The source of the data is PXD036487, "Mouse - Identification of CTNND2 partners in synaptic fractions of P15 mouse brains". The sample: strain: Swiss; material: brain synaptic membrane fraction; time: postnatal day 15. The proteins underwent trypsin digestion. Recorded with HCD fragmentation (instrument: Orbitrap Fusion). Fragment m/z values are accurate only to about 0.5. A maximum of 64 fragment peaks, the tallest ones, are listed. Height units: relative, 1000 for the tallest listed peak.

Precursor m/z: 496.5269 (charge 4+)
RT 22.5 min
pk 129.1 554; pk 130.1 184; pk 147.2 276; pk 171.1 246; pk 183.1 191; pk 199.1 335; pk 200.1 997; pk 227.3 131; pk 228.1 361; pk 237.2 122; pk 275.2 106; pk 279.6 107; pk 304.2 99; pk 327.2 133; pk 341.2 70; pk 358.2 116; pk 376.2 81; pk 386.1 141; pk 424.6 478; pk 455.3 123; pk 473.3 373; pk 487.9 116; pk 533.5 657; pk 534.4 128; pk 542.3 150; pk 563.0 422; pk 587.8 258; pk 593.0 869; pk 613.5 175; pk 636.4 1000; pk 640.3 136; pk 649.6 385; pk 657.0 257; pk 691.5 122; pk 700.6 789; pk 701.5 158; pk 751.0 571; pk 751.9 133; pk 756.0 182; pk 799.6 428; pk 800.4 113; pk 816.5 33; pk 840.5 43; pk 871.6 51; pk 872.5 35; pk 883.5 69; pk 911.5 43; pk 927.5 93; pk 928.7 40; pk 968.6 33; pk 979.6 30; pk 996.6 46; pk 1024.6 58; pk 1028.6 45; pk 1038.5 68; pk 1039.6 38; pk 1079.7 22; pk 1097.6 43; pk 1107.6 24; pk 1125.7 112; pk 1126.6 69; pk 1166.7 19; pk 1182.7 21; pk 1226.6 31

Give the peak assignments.
129.1 (y1-H2O) | 147.2 (y1) | 200.1 (a2) | 228.1 (b2) | 237.2 (y4(2+)) | 275.2 (y2) | 358.2 (y3-H2O or a4) | 376.2 (y3) | 386.1 (b4) | 455.3 (y4-H2O or a5) | 473.3 (y4) | 533.5 (y15(3+)) | 563.0 (y10(2+)) | 613.5 (y11(2+)) | 640.3 (b13-NH3(2+) or b13-H2O(2+)) | 657.0 (y12(2+)) | 691.5 (y13-H2O(2+)) | 700.6 (y13(2+)) | 751.0 (y14(2+)) | 756.0 (b15(2+)) | 799.6 (y15(2+)) | 871.6 (y8) | 872.5 (y8 13C) | 1107.6 (y10-NH3)

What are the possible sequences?
#1 NLGTPTSSTPRPSITPTKK, probability 0.99